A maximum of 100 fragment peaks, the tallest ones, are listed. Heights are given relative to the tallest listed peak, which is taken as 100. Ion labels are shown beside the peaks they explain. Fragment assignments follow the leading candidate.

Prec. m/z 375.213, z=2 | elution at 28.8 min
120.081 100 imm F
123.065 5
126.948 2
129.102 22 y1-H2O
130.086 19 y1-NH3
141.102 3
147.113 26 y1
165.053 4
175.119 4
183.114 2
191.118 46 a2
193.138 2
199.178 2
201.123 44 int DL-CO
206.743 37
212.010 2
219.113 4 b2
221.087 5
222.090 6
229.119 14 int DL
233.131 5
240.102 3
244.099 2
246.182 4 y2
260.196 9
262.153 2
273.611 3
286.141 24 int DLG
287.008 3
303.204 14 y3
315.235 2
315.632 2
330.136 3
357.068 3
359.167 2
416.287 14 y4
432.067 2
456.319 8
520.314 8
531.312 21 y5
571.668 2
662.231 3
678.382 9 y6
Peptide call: AFDLGVK
Probability correct: 0.99
Monoisotopic mass: 748.4119 Da
Observed mass: 748.411 Da

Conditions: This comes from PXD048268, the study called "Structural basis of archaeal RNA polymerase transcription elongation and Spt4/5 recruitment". The sample was taken from Pyrococcus furiosus. Experimental condition: strain: HisOnly; material: His-tag affinity eluate from cell lysate; genotype: plasmid expressing 6xHis-tag only; treatment: pulldown bait: His-tag only (control); time: 12 hours growth; medium: half-strength SME with yeast extract, peptone, pyruvate; setting: 95 °C, anaerobic. Protein cleavage by trypsin. Recorded on Q Exactive HF.